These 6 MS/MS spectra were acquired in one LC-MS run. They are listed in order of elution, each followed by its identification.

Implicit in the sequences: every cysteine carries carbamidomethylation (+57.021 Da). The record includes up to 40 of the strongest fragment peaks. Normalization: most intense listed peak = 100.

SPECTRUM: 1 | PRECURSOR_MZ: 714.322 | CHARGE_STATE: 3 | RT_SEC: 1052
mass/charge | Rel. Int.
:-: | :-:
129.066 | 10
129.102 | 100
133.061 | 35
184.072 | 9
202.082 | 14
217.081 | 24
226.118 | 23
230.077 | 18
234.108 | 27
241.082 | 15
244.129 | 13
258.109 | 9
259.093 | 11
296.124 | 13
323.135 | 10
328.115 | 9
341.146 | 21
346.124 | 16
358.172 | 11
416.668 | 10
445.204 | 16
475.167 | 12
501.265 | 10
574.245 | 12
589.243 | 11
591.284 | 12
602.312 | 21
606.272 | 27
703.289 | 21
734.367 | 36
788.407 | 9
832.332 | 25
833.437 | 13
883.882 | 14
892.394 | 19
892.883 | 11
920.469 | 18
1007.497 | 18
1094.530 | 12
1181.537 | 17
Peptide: NDKSEEEQSSSSVKKDETN
ID confidence: 99%
Observed mass: 2139.944 Da
Peak annotations: y1 = 133.061, y2 = 234.108, y5 = 606.272, y6 = 734.367, y7 = 833.437, y8 = 920.469, y9 = 1007.497, y10 = 1094.530, y11 2+ = 591.284, y16 2+ = 892.394, b2 = 230.077, b3 = 358.172, b4 = 445.204, b5 = 574.245, b6 = 703.289, b7 = 832.332, b7 2+ = 416.668, y2-NH3 = 217.081, y3-NH3 = 346.124, y5-NH3 = 589.243, y16-NH3 2+ = 883.882, b3-NH3 = 341.146, a2 = 202.082, int. EE-H2O = 241.082, int. DK = 244.129, int. EQ = 258.109, int. EE = 259.093, int. SEEE = 475.167, int. KKDE = 501.265

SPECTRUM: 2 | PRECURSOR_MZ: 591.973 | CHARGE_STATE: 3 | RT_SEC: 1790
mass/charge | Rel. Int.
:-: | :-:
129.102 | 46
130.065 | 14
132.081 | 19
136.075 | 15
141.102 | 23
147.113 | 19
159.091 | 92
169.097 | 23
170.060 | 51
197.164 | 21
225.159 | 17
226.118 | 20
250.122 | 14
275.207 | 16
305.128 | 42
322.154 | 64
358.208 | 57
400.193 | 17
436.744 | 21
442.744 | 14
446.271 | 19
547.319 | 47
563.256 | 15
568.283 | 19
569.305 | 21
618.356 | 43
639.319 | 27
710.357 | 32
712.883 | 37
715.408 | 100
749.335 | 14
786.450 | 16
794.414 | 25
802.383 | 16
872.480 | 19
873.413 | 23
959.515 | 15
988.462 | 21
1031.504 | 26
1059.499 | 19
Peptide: WYAGRDPAAAPATGNKK
ID confidence: 99%
Observed mass: 1772.897 Da
Peak annotations: y1 = 147.113, y2 = 275.207, y4 = 446.271, y5 = 547.319, y6 = 618.356, y7 = 715.408, y7 2+ = 358.208, y8 = 786.450, y15 2+ = 712.883, y16 2+ = 794.414, b6 = 749.335, b9 = 988.462, b10 = 1059.499, y1-H2O = 129.102, a2 = 322.154, a10 = 1031.504, int. PA-CO = 141.102, int. PA = 169.097, int. AGRD = 400.193, int. PATGNK = 569.305, Imm-Y = 136.075, Imm-W = 159.091

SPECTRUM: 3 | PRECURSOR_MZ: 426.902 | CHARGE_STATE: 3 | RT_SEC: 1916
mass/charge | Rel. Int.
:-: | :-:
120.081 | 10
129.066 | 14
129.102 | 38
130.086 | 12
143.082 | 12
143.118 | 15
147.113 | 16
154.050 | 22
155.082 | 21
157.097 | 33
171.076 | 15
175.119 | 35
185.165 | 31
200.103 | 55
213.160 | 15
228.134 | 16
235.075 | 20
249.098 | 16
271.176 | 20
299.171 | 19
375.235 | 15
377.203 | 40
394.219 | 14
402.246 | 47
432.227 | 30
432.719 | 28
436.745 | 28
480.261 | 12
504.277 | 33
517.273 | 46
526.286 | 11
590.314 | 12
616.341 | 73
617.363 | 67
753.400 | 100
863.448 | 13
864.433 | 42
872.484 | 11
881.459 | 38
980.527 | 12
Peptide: VGAAVQHVDNLR
ID confidence: 99%
Observed mass: 1277.684 Da
Peak annotations: y1 = 175.119, y3 = 402.246, y4 = 517.273, y5 = 616.341, y6 = 753.400, y6 2+ = 377.203, y7 = 881.459, y8 = 980.527, y9 2+ = 526.286, y11 2+ = 590.314, b2 = 157.097, b3 = 228.134, b4 = 299.171, y2-NH3 = 271.176, y7-H2O = 863.448, y7-NH3 = 864.433, y7-H2O 2+ = 432.227, y7-NH3 2+ = 432.719, a2 = 129.102, int. GA = 129.066, int. AA = 143.082, int. GAA = 200.103

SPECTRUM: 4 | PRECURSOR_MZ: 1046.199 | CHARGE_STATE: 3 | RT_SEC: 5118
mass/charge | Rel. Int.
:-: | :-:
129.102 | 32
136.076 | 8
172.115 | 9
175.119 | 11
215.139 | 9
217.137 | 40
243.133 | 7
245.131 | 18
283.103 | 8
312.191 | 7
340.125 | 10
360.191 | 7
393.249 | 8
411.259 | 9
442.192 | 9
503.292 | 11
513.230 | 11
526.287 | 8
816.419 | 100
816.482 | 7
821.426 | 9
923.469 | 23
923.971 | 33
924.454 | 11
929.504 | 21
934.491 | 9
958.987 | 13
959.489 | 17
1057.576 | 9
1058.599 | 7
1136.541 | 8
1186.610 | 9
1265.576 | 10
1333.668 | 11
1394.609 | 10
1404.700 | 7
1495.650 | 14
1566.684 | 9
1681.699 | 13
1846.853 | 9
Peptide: MLEGNGQYTLLAPTNEAFEKIPSETLNR
ID confidence: 90%
Observed mass: 3135.575 Da
Peak annotations: y1 = 175.119, y4 = 503.292, y6 2+ = 360.191, y7 = 816.419, y8 = 929.504, y16 2+ = 923.469, y17 2+ = 958.987, b2 = 245.131, a2 = 217.137, int. TL = 215.139, int. LE = 243.133, int. PTNE = 442.192, int. PTNEA = 513.230, Imm-Y = 136.076, y16 2+ isotope = 923.971, y17 2+ isotope = 959.489

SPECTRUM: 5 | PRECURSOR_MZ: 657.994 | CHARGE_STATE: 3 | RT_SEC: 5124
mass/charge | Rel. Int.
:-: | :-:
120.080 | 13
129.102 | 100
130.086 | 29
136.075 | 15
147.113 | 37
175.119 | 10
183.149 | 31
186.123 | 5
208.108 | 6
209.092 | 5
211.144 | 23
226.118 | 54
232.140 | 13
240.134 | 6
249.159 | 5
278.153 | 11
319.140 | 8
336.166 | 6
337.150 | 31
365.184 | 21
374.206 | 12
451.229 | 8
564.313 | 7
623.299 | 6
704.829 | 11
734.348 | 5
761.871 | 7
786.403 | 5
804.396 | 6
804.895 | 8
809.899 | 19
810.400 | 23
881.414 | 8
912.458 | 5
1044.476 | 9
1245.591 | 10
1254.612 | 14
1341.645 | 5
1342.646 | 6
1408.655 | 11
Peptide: [Gln->pyro-Glu]-QNKPLYFADRLYDSMK
ID confidence: 99%
Observed mass: 1970.960 Da
Peak annotations: y1 = 147.113, y2 = 278.153, y3 = 365.184, y7 = 912.458, y10 = 1245.591, y10 2+ = 623.299, y11 = 1408.655, y11 2+ = 704.829, y13 2+ = 809.899, b4 = 451.229, b4 2+ = 226.118, b5 = 564.313, b13 2+ = 804.396, y1-H2O = 129.102, y1-NH3 = 130.086, b3-H2O = 336.166, b3-NH3 = 337.150, int. PL-CO = 183.149, int. PL = 211.144, int. PLY = 374.206, Imm-F = 120.080, Imm-Y = 136.075, b13 2+ isotope = 804.895, y13 2+ isotope = 810.400

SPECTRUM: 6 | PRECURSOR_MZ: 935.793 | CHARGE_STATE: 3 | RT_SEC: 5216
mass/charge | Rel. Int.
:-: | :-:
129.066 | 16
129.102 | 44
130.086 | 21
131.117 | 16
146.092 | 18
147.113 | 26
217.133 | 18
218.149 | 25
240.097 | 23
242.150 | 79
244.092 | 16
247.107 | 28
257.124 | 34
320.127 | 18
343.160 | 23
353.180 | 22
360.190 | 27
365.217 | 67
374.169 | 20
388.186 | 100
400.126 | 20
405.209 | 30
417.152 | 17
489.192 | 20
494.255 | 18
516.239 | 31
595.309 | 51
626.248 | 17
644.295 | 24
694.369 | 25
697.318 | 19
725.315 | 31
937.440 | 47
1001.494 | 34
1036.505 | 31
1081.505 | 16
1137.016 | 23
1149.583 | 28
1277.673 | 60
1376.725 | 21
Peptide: [Gln->pyro-Glu]-QYLQQCPFEDHVKLVNEVTEFAK
ID confidence: 90%
Observed mass: 2804.357 Da
Peak annotations: y1 = 147.113, y2 = 218.149, y3 = 365.217, y4 = 494.255, y5 = 595.309, y6 = 694.369, b3 = 388.186, b4 = 516.239, b5 = 644.295, y1-H2O = 129.102, y1-NH3 = 130.086, a2 = 247.107, a3 = 360.190, int. VNE = 343.160, int. PFE = 374.169, int. YLQ = 405.209, int. QQC = 417.152

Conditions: The sample comes from Homo sapiens. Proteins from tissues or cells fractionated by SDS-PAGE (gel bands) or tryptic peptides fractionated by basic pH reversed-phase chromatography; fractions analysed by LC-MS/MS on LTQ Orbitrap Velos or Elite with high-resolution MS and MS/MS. Sample details: clinical group: histologically normal; time: fetal; material: liver; extract: basic reversed-phase peptide fractionation; method: basic reversed-phase fractionation, LTQ Orbitrap Elite; fraction: 27. Acquired with HCD fragmentation.